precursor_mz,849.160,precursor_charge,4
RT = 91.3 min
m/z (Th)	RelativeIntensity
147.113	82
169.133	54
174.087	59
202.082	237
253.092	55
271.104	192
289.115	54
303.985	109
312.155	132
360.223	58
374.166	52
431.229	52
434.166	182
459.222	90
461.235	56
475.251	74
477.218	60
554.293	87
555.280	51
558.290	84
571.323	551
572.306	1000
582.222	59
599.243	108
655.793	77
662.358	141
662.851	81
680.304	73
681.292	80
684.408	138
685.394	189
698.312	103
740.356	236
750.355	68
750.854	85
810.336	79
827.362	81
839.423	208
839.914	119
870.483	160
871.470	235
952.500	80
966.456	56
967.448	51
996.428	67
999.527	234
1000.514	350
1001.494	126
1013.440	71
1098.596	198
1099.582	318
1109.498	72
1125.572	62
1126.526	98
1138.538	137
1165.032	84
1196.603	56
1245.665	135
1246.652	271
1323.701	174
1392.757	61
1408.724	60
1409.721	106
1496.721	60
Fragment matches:
y1 +K	147.113
y5	555.280
y7 +GQ	740.356
y8 +V	839.423
y9 +L	952.500
y13	1392.757
b5	698.312
b8++ +SPA	477.218
b11++ +LED	655.793
b20++	1165.032
b5-H2O	680.304
Rank 1: FHEFHSPALEDADFDN(deam)KPMVLLVGQYSTGK, probability 55%; FHEFHSPALEDADFDNKPMVLLVGQYSTGK via the M+1 peak, probability 25%; anything else, probability 20%
The 1 Da shift has two readings: isotope or deamidation.
Precursor neutral mass: 3392.611 Da

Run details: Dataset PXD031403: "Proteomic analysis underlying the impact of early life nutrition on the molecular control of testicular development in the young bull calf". The sample material stems from Bos taurus. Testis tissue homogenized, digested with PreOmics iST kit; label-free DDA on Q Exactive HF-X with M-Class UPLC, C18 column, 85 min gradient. Recorded for this sample: material: testes parenchyma. Proteolysis: trypsin. Fragment ions were generated by HCD.